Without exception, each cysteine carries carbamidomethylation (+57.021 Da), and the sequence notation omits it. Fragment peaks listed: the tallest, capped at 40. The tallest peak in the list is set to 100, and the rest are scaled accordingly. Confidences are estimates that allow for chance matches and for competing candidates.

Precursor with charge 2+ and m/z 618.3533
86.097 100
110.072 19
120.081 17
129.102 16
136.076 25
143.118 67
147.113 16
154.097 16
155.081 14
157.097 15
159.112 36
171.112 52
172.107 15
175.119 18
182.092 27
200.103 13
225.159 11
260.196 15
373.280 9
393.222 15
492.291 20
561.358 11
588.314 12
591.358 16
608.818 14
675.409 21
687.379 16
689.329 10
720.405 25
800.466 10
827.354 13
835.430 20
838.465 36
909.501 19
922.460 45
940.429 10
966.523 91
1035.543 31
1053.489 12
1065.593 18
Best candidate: GLVGAYNSTILK
Match confidence: 99%
Modifications: none
Molecular formula: C56H94N14O17
Precursor mass error: -0.1 ppm
Bond coverage: 9 of 11
Source protein: ATP synthase gamma chain (atpG, P95788)
Residues: 89-100
Order taken from the database: G1-L2, S8-T9
Assignments: 147.113 -> y1; 260.196 -> y2; 373.280 -> y3; 561.358 -> y5; 675.409 -> y6; 838.465 -> y7; 909.501 -> y8; 966.523 -> y9; 1065.593 -> y10; 171.112 -> b2; 129.102 -> y1-18; 143.118 -> a2; 157.097 -> VG internal; 86.097 -> imm L/I; 136.076 -> imm Y
Probably co-isolated: QALSDEVVFAR (2+), giving 175.119 -> y1; 200.103 -> b2; 393.222 -> y3; 492.291 -> y4; 591.358 -> y5; 720.405 -> y6; 835.430 -> y7; 922.460 -> y8; 1035.543 -> y9

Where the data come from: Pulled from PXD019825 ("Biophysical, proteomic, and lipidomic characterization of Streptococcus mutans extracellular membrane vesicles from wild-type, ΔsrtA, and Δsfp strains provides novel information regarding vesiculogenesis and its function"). Organism of origin: Streptococcus mutans serotype C. Sample conditions: material: cytoplasmic membrane; medium: Terleckyj defined medium; genotype: wild type. Proteolysis was carried out with trypsin. Source instrument: Q Exactive HF.